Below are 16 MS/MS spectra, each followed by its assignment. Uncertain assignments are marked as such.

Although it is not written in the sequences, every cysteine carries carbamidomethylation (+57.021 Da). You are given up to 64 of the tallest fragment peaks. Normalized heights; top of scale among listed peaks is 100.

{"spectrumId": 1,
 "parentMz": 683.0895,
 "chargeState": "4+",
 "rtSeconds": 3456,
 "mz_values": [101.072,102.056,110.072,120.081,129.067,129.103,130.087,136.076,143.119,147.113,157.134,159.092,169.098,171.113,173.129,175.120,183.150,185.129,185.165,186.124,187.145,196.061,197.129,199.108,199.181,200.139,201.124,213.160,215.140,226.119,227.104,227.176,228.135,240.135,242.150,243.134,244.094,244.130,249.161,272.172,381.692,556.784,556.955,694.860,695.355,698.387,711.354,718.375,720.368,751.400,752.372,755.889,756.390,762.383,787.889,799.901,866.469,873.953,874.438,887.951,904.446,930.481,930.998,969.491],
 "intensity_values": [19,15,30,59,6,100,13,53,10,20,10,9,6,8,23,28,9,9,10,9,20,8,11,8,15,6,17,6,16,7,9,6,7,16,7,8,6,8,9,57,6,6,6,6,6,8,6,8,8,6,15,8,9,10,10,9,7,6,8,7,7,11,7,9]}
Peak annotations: y(1) +R at 175.120, y(9)^2 at 556.784, y(11)^2 +YI at 694.860, y(12)^2 +D at 752.372, y(13)^2 +A at 787.889, y(15)^2 +SL at 887.951, y(13)-CH4SO^2 at 755.889, b(2)-H2O at 240.135, b(6)-H2O at 711.354, a(1) at 102.056, imm(Q) at 101.072, imm(Y) at 136.076, y(11)^2 isotope at 695.355, y(13)-CH4SO^2 isotope at 756.390
Best match: EKQPM(+15.99)VPESLADYITAAYVEM(+15.99)RR - 0.90
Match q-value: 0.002
Observed mass: 2728.329 Da

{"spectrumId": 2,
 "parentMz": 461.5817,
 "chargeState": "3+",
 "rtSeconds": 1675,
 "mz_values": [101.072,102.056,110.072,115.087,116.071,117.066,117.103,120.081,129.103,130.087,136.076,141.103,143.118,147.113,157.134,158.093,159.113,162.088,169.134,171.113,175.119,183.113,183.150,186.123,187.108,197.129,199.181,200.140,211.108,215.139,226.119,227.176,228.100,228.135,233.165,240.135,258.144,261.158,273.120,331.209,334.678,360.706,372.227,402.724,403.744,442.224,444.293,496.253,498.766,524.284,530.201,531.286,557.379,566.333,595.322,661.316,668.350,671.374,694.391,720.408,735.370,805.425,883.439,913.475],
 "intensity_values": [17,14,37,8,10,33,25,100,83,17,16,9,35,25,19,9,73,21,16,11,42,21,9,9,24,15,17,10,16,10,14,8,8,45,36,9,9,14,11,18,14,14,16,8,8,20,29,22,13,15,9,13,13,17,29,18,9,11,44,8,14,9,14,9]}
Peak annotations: y(1) +R at 175.119, b(2) +LG at 171.113, b(3) +G at 228.135, b(6) +LQP at 566.333, y(1)-NH3 at 158.093, a(2) at 143.118, a(3) at 200.140, imm(Q) at 101.072
Best match: LGGLQPGQDRWR - 0.55; else KEQLDSGHRPSK picked at isotope +1 - 0.10; else something else - 0.35
More than one peptide fits the precursor and some of the fragments.
Observed mass: 1381.723 Da

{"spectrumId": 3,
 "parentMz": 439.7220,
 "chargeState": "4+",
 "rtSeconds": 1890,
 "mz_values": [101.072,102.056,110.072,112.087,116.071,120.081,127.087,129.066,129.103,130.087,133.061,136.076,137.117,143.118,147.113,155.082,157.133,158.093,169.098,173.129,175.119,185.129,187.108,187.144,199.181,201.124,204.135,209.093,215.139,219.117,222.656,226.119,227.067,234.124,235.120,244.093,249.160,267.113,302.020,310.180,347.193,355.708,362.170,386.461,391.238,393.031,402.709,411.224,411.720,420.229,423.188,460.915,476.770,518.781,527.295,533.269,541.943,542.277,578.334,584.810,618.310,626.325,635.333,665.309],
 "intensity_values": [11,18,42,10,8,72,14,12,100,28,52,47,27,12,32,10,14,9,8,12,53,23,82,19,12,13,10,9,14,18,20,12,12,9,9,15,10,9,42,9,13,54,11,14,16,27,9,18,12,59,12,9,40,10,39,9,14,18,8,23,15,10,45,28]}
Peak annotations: y(1) +R at 175.119, y(3)^2 +LR at 222.656, y(5)^2 +HE at 355.708, y(6)^2 +E at 420.229, y(7)^2 +L at 476.770, y(8)^2 +T at 527.295, y(9)^2 +D at 584.810, y(10)^2 +T at 635.333, b(2) +DQ at 244.093, y(1)-NH3 at 158.093, y(5)-NH3^2 at 347.193, y(6)-H2O^2 at 411.224, y(6)-NH3^2 at 411.720, y(8)-NH3^2 at 518.781, y(10)-H2O^2 at 626.325, b(2)-NH3 at 227.067, imm(Q) at 101.072, imm(E) at 102.056, imm(H) at 110.072, imm(R-NH3) at 112.087
Best match: DQDKTDTLEHELRR - 0.99
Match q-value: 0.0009
Observed mass: 1754.859 Da

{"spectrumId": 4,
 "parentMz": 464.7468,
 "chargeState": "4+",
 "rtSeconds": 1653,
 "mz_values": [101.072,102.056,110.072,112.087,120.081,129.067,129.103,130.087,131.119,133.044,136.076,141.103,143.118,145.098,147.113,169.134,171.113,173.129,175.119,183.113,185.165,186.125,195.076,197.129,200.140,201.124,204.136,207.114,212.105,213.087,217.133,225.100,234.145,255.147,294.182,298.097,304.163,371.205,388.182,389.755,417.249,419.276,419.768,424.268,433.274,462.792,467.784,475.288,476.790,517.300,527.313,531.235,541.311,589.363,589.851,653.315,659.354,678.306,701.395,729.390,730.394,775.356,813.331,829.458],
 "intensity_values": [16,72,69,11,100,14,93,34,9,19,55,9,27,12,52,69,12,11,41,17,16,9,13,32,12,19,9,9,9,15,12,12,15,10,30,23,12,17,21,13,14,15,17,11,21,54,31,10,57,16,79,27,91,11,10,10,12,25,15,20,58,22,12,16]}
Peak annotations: y(1) +K at 147.113, y(2) +S at 234.145, y(3) +H at 371.205, y(4) +C at 531.235, y(5) +F at 678.306, y(6) +P at 775.356, y(6)^2 at 388.182, b(4)^3 at 175.119, b(7)^2 +VVG at 389.755, b(8)^2 +S at 433.274, b(9)^2 +S at 476.790, b(10)^2 +E at 541.311, y(1)-H2O at 129.103, y(1)-NH3 at 130.087, b(8)-H2O^2 at 424.268, b(9)-H2O^2 at 467.784, imm(E) at 102.056, imm(H) at 110.072, imm(R-NH3) at 112.087, imm(F) at 120.081, imm(C(cam)) at 133.044
Best match: LRRPVVGSSEPFCHSK - 0.99
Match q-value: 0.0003
Observed mass: 1854.958 Da

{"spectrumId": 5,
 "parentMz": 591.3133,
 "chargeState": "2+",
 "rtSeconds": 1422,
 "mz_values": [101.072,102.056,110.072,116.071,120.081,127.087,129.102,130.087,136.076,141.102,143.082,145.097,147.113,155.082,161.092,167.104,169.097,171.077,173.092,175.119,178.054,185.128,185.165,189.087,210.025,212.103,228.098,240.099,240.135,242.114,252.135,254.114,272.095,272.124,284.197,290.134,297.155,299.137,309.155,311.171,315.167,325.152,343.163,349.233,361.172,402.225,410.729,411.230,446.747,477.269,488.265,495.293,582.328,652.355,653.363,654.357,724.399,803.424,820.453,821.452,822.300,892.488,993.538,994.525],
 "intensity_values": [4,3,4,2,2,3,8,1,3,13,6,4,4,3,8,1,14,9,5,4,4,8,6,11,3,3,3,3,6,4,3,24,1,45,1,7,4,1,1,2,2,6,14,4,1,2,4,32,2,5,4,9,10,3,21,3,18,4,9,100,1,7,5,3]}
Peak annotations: y(1) +R at 175.119, y(7) at 821.452, y(7)^2 at 411.230, y(8) +A at 892.488, y(8)^2 at 446.747, y(9) +T at 993.538, b(2) +TS at 189.087, b(3) +T at 290.134, b(4) +A at 361.172, y(7)-H2O^2 at 402.225, y(9)-H2O^2 at 488.265, b(2)-H2O at 171.077, b(3)-H2O at 272.124, b(4)-H2O at 343.163, a(2) at 161.092, int(TA-CO) at 145.097, int(TA-H2O) at 155.082, int(TA) at 173.092, imm(Q) at 101.072
Best match: TSTATSKTQTR - 0.90
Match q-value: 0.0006
Observed mass: 1180.612 Da

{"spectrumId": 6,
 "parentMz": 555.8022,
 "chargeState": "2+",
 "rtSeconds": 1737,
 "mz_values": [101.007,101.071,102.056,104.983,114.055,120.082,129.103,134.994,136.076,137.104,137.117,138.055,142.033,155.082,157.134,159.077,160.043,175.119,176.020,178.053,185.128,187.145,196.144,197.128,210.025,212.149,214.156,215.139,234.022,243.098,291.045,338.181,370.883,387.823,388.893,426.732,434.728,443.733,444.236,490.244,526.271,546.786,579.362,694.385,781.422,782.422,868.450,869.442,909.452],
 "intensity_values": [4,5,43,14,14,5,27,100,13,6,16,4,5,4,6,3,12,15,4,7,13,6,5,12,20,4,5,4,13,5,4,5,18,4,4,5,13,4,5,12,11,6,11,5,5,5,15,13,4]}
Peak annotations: y(1) +R at 175.119, y(2) +Y at 338.181, y(4) +LK at 579.362, y(5) +D at 694.385, y(6) +S at 781.422, y(7) +S at 868.450, y(7)^2 at 434.728, precursor-H2O^2 at 546.786, imm(Y) at 136.076
Best match: KNSSDLKYR - 0.99
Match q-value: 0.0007
Observed mass: 1109.590 Da

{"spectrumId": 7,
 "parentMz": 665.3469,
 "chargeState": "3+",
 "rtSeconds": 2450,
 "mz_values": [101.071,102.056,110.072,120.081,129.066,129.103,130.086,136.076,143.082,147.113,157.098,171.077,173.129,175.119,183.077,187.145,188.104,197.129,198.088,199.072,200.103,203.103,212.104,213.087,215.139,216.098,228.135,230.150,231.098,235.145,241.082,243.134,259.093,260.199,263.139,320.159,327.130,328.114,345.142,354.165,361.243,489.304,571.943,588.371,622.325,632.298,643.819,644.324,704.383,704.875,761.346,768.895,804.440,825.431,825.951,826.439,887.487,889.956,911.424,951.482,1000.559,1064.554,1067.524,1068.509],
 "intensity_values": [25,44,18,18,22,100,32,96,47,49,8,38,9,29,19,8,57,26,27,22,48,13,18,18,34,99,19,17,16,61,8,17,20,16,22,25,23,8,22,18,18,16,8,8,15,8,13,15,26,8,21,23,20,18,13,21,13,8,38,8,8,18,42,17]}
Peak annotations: y(1) +K at 147.113, y(2) +L at 260.199, y(3) +T at 361.243, y(4) +Q at 489.304, y(5) +V at 588.371, y(7) +SE at 804.440, y(8) +M(+15.99) at 951.482, y(9) +L at 1064.554, y(12)^2 +NTK at 704.383, y(13)^2 +E at 768.895, y(14)^2 +I at 825.431, y(15)^2 +E at 889.956, b(2) +NT at 216.098, b(3) +E at 345.142, y(1)-H2O at 129.103, y(1)-NH3 at 130.086, y(8)-CH4SO at 887.487, b(2)-H2O at 198.088, b(2)-NH3 at 199.072, b(3)-H2O at 327.130, b(3)-NH3 at 328.114, a(2) at 188.104, imm(Q) at 101.071, imm(E) at 102.056
Best match: NTEIENTKLM(+15.99)SEVQTLK - 0.99
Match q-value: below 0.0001
Observed mass: 1993.019 Da

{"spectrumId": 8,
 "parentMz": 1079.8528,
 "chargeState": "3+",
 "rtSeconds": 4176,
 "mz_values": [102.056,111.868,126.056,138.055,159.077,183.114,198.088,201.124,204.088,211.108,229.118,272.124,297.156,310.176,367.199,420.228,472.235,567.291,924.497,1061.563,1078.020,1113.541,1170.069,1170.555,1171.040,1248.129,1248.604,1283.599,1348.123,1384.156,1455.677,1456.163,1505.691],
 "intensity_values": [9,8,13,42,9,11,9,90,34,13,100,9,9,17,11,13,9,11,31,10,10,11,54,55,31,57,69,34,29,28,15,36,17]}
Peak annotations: y(3) +CIK at 420.228, y(4) +F at 567.291, y(7) +PFL at 924.497, y(8) +H at 1061.563, y(20)^2 at 1170.069, y(22)^2 +GV at 1248.129, y(23)^2 +A at 1283.599, y(24)^2 +E at 1348.123, y(27)^2 +GSA at 1455.677, b(2) +EV at 229.118, b(5) +VGS at 472.235, b(2)-H2O at 211.108, b(3)-H2O at 310.176, b(4)-H2O at 367.199, a(1) at 102.056, a(2) at 201.124, int(SA) at 159.077, int(AEA) at 272.124
Best match: EVVGSAEAGVDAASVSEEFRADHPFLFCIK - 0.90
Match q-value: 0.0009
Observed mass: 3236.537 Da

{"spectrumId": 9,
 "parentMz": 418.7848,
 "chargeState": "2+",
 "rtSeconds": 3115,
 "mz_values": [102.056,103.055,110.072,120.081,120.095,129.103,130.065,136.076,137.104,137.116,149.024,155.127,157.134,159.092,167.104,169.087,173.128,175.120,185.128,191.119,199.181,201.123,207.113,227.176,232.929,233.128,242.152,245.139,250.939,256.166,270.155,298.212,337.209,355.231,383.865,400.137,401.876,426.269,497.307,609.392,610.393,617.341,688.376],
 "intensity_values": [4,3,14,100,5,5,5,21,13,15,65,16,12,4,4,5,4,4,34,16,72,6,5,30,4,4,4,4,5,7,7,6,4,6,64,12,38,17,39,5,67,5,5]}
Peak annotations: y(5) at 497.307, y(6) +I at 610.393, b(2) +II at 227.176, y(1)-H2O at 129.103, a(2) at 199.181
Best match: IIIVGPPK - 0.85; else something else - 0.15
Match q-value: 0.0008
Observed mass: 835.555 Da

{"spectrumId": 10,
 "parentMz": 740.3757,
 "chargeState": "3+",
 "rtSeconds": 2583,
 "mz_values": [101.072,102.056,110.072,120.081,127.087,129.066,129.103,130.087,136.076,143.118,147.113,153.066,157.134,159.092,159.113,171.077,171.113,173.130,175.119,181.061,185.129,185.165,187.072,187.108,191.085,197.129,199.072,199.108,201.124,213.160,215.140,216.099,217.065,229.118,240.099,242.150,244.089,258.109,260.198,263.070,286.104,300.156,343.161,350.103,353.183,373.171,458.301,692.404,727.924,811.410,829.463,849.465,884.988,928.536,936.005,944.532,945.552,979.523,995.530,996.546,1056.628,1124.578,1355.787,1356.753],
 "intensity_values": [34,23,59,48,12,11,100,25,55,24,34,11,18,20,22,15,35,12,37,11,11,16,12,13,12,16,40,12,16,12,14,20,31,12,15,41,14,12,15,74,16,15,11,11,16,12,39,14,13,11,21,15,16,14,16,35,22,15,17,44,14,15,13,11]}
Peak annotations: y(1) +K at 147.113, y(2) +L at 260.198, y(4) +PT at 458.301, y(6) +SF at 692.404, y(7) +H at 829.463, y(8) +V at 928.536, y(9) +K at 1056.628, y(12) +EAV at 1355.787, y(13)^2 +V at 727.924, y(15)^2 +NE at 849.465, y(16)^2 +A at 884.988, b(2) +M(+15.99)D at 263.070, b(3) +S at 350.103, y(1)-H2O at 129.103, y(1)-NH3 at 130.087, b(2)-CH4SO at 199.072, b(3)-CH4SO at 286.104, int(VEA) at 300.156, int(NEV) at 343.161, imm(E) at 102.056, imm(H) at 110.072, imm(F) at 120.081
Best match: M(+15.99)DSTANEVEAVKVHSFPTLK - 0.99
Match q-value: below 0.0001
Observed mass: 2218.105 Da

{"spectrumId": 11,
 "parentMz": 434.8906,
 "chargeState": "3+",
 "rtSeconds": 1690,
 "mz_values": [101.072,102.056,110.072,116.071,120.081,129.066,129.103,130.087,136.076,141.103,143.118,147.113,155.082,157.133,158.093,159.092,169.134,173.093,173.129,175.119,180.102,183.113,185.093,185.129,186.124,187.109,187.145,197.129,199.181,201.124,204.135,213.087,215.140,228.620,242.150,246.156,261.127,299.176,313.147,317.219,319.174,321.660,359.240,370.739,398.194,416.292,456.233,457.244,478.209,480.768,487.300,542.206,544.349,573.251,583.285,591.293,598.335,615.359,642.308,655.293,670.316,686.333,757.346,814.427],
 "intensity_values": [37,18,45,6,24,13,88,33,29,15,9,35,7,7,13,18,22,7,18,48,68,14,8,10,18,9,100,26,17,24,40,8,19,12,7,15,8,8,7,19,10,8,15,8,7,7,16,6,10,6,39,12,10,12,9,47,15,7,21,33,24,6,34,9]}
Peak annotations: y(1) +K at 147.113, y(2) +G at 204.135, y(3) +L at 317.219, y(4) +V at 416.292, y(7) +M(+15.99)NH at 814.427, b(2) +LM(+15.99) at 261.127, y(1)-H2O at 129.103, y(1)-NH3 at 130.087, y(2)-H2O at 186.124, y(2)-NH3 at 187.109, b(2)-CH4SO at 197.129, imm(E) at 102.056, imm(H) at 110.072
Best match: LM(+15.99)EVM(+15.99)NHVLGK - 0.99
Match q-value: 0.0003
Observed mass: 1301.650 Da

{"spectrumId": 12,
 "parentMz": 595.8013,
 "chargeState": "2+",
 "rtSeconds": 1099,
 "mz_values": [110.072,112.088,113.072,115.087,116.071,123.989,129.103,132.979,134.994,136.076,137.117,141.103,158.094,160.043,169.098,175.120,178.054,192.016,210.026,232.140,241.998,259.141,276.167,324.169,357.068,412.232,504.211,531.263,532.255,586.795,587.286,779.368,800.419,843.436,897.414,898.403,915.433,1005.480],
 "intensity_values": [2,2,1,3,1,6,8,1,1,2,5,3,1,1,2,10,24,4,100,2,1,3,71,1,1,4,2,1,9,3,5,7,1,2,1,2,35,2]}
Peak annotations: y(1) +R at 175.120, y(2) +T at 276.167, y(6) at 779.368, b(2) +AP at 169.098, b(4) +SR at 412.232, b(8) at 915.433, y(1)-NH3 at 158.094, y(2)-NH3 at 259.141, y(8)-NH3 at 1005.480, b(8)-H2O at 897.414, b(8)-NH3 at 898.403, a(2) at 141.103, precursor-H2O^2 at 586.795, precursor-NH3^2 at 587.286, int(PYQD) at 504.211, imm(R-NH3) at 112.088, imm(Y) at 136.076
Best match: APSRPYQDTR - 0.99
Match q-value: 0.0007
Observed mass: 1189.588 Da

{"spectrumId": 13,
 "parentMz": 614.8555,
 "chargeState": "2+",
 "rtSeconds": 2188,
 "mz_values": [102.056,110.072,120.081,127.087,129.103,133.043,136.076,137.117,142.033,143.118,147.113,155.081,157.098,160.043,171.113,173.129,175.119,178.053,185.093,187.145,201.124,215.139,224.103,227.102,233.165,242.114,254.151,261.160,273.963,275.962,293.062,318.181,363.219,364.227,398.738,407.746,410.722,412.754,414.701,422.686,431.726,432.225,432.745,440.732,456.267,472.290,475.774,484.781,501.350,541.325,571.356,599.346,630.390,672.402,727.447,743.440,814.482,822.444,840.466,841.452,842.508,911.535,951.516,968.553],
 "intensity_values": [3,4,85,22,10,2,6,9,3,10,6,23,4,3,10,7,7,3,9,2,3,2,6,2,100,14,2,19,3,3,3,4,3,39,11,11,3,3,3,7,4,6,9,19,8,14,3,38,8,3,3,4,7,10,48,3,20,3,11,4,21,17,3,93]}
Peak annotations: y(1) +K at 147.113, y(4) +VVR at 501.350, y(5) +E at 630.390, y(6) +P at 727.447, y(6)^2 at 364.227, y(7) +S at 814.482, y(7)^2 at 407.746, y(8) +P at 911.535, y(8)^2 at 456.267, y(9) +G at 968.553, y(9)^2 at 484.781, y(10)^2 +I at 541.325, b(2) +FI at 261.160, b(3) +G at 318.181, y(1)-H2O at 129.103, y(7)-H2O^2 at 398.738, y(9)-NH3 at 951.516, y(9)-H2O^2 at 475.774, a(2) at 233.165, int(GP-CO) at 127.087, int(IG-CO) at 143.118, int(GP) at 155.081, int(PS-CO) at 157.098, int(IG) at 171.113, int(PS) at 185.093, int(GPS-H2O) at 224.103, int(PE) at 227.102, int(GPS) at 242.114, imm(E) at 102.056, imm(F) at 120.081
Best match: FIGPSPEVVRK - 0.99
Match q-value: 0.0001
Observed mass: 1227.696 Da

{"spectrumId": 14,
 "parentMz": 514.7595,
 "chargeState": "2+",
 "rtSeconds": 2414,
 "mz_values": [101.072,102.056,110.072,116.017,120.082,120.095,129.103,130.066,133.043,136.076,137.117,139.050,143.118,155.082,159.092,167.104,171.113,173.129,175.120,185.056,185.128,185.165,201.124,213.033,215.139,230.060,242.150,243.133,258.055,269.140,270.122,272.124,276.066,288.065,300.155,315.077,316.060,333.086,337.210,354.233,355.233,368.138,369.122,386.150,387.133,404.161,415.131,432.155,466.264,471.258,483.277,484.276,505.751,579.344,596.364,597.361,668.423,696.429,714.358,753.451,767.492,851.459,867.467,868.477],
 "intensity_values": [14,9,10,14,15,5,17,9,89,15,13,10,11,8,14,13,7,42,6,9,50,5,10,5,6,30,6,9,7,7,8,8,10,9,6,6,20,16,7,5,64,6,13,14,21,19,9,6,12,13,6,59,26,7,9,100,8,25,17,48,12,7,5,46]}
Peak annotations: y(1) +R at 175.120, y(5) at 753.451, y(6) +D at 868.477, b(2) +CD at 276.066, b(3) +K at 404.161, y(6)-NH3 at 851.459, b(2)-H2O at 258.055, b(3)-H2O at 386.150, b(3)-NH3 at 387.133, a(1) at 133.043, precursor-H2O^2 at 505.751, int(KFFR) at 579.344, imm(F) at 120.082
Best match: CDKFFRR - 0.90
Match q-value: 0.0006
Observed mass: 1027.504 Da

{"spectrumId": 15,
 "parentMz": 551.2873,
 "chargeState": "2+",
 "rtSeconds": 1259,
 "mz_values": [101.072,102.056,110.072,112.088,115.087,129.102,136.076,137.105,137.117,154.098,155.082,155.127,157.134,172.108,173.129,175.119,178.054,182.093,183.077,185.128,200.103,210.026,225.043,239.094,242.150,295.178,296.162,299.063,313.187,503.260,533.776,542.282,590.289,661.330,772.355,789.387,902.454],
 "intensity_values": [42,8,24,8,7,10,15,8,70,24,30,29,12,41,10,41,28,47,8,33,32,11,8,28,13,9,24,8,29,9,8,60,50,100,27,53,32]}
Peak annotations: y(1) +R at 175.119, y(4) +QAE at 503.260, y(5) +S at 590.289, y(6) +A at 661.330, y(7) +Q at 789.387, b(2) +QA at 200.103, b(3) +L at 313.187, y(7)-NH3 at 772.355, b(2)-H2O at 182.093, b(2)-NH3 at 183.077, b(3)-H2O at 295.178, b(3)-NH3 at 296.162, a(1) at 101.072, a(2) at 172.108, precursor-H2O^2 at 542.282, int(AL-CO) at 157.134, int(AL) at 185.128, int(LQ) at 242.150, imm(E) at 102.056, imm(R-NH3) at 112.088
Best match: QALQASQAER - 0.99
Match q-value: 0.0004
Observed mass: 1100.560 Da

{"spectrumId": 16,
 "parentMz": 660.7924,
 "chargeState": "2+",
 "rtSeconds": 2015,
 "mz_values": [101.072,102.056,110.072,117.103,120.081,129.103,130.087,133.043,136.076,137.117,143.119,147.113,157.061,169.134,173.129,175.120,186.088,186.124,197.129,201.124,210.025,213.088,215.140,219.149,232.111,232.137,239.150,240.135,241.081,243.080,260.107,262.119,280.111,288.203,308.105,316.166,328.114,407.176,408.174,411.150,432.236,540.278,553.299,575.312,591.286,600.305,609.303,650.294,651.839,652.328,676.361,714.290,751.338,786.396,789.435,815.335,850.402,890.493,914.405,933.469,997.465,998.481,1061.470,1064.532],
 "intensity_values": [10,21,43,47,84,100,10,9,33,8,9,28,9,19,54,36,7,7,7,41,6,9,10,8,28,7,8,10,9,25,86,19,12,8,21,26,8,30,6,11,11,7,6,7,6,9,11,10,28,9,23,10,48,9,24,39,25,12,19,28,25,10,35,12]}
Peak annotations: y(1) +R at 175.120, y(2) +G at 232.137, y(6) at 714.290, y(7) +T at 815.335, y(7)^2 at 408.174, y(8) +V at 914.405, y(9) +F at 1061.470, b(2) +VC at 260.107, b(3) +F at 407.176, y(3)-NH3 at 316.166, y(6)-CH4SO at 650.294, y(7)-CH4SO at 751.338, y(8)-CH4SO at 850.402, a(2) at 232.111, imm(F) at 120.081, imm(C(cam)) at 133.043
Best match: VCFVTSM(+15.99)M(+15.99)TGR - 0.99
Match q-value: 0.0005
Observed mass: 1319.570 Da

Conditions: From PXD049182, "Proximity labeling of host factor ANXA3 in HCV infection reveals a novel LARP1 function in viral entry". SILAC-labeled Huh7.5 cells, biotin labeling, streptavidin pull-down of mixed light/heavy lysates, SDS-PAGE and in-gel trypsin digestion; nanoAcquity C18 60 min gradient, Q Exactive DDA top15 HCD. Sample conditions: organism: Homo sapiens; hepatitis C virus; strain: Huh7.5; material: cell lysate streptavidin pull-down; extract: biotinylated proteins, streptavidin enrichment, in-gel trypsin digest. Protease for the digest: trypsin. Spectra from Q Exactive, fragmentation method HCD.